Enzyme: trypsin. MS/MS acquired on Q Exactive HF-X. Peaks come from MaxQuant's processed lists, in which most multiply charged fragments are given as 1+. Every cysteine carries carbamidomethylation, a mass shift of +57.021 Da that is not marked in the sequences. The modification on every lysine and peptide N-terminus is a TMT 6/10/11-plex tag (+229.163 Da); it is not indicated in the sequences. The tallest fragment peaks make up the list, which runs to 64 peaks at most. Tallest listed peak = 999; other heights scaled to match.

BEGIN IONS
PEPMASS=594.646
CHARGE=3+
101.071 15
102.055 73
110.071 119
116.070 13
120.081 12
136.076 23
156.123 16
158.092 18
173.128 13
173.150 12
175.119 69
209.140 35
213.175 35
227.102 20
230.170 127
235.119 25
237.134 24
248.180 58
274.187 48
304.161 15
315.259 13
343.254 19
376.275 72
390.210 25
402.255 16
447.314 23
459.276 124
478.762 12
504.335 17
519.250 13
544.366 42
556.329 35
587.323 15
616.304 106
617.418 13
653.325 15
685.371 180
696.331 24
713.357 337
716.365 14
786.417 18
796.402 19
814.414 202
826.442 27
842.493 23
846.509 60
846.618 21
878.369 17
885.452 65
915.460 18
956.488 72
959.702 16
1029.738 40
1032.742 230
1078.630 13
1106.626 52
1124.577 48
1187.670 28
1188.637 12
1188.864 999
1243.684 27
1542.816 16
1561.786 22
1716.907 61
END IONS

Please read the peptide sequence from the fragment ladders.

Precursor m/z = 594.646, charge = 3+, neutral mass = 1780.916 Da.

Reading the y ions from the C-terminus, with water plus a proton (19.018) as the start:
y1 175.119: +156.101 = R
y3 390.210: +215.091 = a gap (could be N + T, or Q + S, in either order)
y4 519.250: +129.040 = E
y5 616.304: +97.054 = P
y6 713.357: +97.053 = P
y7 826.442: +113.085 = L/I
End of the y ladder to MH+: 955.48 = unidentified residues

b series, N-terminal end first, starting from the mass of a proton (1.007):
b2 402.255: +401.248 = a gap (could be A + T, after taking off the terminal +229.16, in either order)
b3 459.276: +57.021 = G
b4 556.329: +97.053 = P
b5 685.371: +129.042 = E
b6 814.414: +129.043 = E
b7 885.452: +71.038 = A
b8 956.488: +71.036 = A

Result: [gap 401.248]GPEEAALPPE[gap 215.091]R, incomplete where a mass is shown. Mass does not tell L from I, so L stands for either.

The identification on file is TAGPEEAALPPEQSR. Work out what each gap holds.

401.248 = [TMT6plex]-TA (calculated 401.248)
215.091 = QS (calculated 215.091)
Calculated mass 1780.916 Da; observed 1780.916 Da.

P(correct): 99%
Annotation:
| m/z | ion |
|---|---|
| 101.071 | imm(Q) |
| 102.055 | imm(E) |
| 158.092 | y1-NH3 |
| 175.119 | y1 |
| 230.170 | cleaved tag |
| 390.210 | y3 |
| 402.255 | b2 |
| 459.276 | b3 |
| 519.250 | y4 |
| 556.329 | b4 |
| 616.304 | y5 |
| 653.325 | y12-H2O^2 |
| 685.371 | b5 |
| 696.331 | y6-NH3 |
| 713.357 | y6 |
| 786.417 | a6 |
| 796.402 | b6-H2O |
| 814.414 | b6 |
| 826.442 | y7 |
| 885.452 | b7 |
| 956.488 | b8 |